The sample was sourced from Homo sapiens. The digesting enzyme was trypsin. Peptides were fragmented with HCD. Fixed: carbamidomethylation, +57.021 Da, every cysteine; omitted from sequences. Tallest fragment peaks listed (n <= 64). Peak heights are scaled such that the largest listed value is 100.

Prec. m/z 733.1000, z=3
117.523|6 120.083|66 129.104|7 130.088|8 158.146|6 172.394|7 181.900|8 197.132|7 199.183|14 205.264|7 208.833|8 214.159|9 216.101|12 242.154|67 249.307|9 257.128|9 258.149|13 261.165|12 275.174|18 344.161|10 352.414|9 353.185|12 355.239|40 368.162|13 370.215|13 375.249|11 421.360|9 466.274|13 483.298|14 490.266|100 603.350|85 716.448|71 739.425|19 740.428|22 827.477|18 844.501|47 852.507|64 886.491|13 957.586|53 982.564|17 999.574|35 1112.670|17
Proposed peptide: LLQQQQLFLQLQILSQQK
Match probability: 99%
Competing matches: none in contention
Chemical formula: C100H169N27O28
Monoisotopic mass: 2196.2630 Da
Explained intensity: 85%
Bonds covered: 12 of 17
From protein: Myocardin-related transcription factor B (MRTFB, Q9ULH7)
Fragment ions: 275.174 y2 | 490.266 y4 | 603.350 y5 | 716.448 y6 | 844.501 y7 | 957.586 y8 | 355.239 b3 | 483.298 b4 | 739.425 b6 | 852.507 b7 | 999.574 b8 | 1112.670 b9 | 129.104 y1-H2O | 130.088 y1-NH3 | 258.149 y2-NH3 | 827.477 y7-NH3 | 466.274 b4-NH3 | 982.564 b8-NH3 | 199.183 a2 | 214.159 internal LQ-CO | 216.101 internal SQ | 242.154 internal LQ | 257.128 internal QQ | 261.165 internal LF | 344.161 internal SQQ | 370.215 internal LQQ | 120.083 F immonium